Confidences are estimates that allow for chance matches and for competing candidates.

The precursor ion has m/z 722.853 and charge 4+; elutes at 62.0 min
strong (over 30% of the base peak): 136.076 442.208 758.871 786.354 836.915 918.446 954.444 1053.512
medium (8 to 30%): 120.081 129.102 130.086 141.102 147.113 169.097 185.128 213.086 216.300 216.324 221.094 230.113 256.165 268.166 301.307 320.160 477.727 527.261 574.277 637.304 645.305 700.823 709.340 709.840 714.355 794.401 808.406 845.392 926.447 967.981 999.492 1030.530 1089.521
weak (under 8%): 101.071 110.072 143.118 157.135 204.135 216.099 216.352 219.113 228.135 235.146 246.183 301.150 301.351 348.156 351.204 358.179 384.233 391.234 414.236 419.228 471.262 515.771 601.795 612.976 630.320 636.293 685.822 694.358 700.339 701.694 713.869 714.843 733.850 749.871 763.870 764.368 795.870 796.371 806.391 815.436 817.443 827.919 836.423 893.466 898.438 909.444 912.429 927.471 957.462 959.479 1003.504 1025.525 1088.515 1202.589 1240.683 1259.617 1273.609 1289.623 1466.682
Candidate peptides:
1. RVQSCPDPAVYGVVQSGDHVGRTCMVK (99%)
Mods: none
Matched intensity: 76%
Bonds covered: 18 of 26
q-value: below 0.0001
Protein: (E3-independent) E2 ubiquitin-conjugating enzyme UBE2O (Ube2o, Q6ZPJ3)
Residues: 589-615
Precursor neutral mass: 2887.383 Da
Fragment annotation: 147.113 -> y1+, 246.183 -> y2+, 794.401 -> y7+, 893.466 -> y8+, 1030.530 -> y9+, 515.771 -> y9++, 1202.589 -> y11+, 601.795 -> y11++, 1289.623 -> y12+, 645.305 -> y12++, 709.340 -> y13++, 758.871 -> y14++, 808.406 -> y15++, 836.915 -> y16++, 918.446 -> y17++, 967.981 -> y18++, 1003.504 -> y19++, 701.694 -> y20+++, 384.233 -> b3+, 471.262 -> b4+, 574.277 -> b5+, 786.354 -> b7+, 442.208 -> b8++, 954.444 -> b9+, 477.727 -> b9++, 1053.512 -> b10+, 527.261 -> b10++, 1273.609 -> b12+, 637.304 -> b12++, 129.102 -> y1-H2O+, 130.086 -> y1-NH3+, 636.293 -> y12-H2O++, 700.339 -> y13-H2O++, 700.823 -> y13-NH3++, 749.871 -> y14-H2O++, 827.919 -> y16-H2O++, 909.444 -> y17-H2O++, 959.479 -> y18-NH3++, 120.081 -> b2-NH3++, 926.447 -> a9+, 1025.525 -> a10+, 141.102 -> internal PA-CO, 169.097 -> internal PA, 213.086 -> internal PD, 216.099 -> internal QS, 221.094 -> internal YG, 228.135 -> internal VQ, 256.165 -> internal GVV, 268.166 -> internal PAV, 320.160 -> internal VYG, 414.236 -> internal VVQS, 419.228 -> internal VYGV, 101.071 -> Imm-Q, 110.072 -> Imm-H, 136.076 -> Imm-Y, 709.840 -> y13++ iso1

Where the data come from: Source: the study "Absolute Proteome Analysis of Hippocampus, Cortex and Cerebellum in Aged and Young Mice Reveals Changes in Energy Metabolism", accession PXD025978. The sample analysed here came from Mus musculus. Protease used: trypsin. Instrument: Q Exactive HF; fragmentation: HCD.